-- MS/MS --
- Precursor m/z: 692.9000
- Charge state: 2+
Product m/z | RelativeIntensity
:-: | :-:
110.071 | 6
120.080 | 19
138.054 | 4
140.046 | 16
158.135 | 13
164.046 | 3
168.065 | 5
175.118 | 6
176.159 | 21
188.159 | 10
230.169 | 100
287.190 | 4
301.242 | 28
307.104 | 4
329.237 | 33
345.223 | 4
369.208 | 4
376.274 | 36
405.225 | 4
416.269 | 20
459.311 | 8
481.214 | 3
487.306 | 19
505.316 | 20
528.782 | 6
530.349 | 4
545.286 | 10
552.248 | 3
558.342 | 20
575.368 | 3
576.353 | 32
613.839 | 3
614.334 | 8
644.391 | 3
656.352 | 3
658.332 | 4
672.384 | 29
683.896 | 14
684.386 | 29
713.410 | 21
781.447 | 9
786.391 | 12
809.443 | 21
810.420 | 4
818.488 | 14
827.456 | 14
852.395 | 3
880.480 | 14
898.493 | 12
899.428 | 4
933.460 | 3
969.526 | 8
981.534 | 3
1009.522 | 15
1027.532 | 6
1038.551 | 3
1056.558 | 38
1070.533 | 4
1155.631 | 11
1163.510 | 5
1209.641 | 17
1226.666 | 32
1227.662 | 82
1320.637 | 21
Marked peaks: y1 (376.27); y2 (505.32); y3 (576.35); y4 (713.41); y5 (827.46); y6 (898.49); y7 (969.53); y8 (1056.56); y8^2 (528.78); b1 (329.24); b2 (416.27); b3 (487.31); b4 (558.34); b5 (672.38); b6 (809.44); b6^2 (405.23); b7 (880.48); b8 (1009.52); y5-NH3 (810.42); y8-H2O (1038.55); a1 (301.24); a3 (459.31); a4 (530.35); a5 (644.39); a6 (781.45); p-H2O^2 (683.90); p-NH3^2 (684.39); imm H (110.07); cleaved tag (230.17)
Assignment: (tmt)-VSAANHAEK(tmt)
How sure: confident, 99%
Not ruled out: none found
Modifications: a TMT 6/10/11-plex tag on the N-terminus and a TMT 6/10/11-plex tag on K9
Precursor error: -1.6 ppm
Matched intensity: 61%
Bonds covered: 8 of 8
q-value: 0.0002
Observed mass: 1383.785 Da
Stretches of unproven order: none

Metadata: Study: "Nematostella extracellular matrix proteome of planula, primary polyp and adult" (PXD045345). This one is from Nematostella vectensis. Sample details: material: decellularized mesoglea (extracellular matrix). Digested with trypsin. What were the spectra measured on? Q Exactive.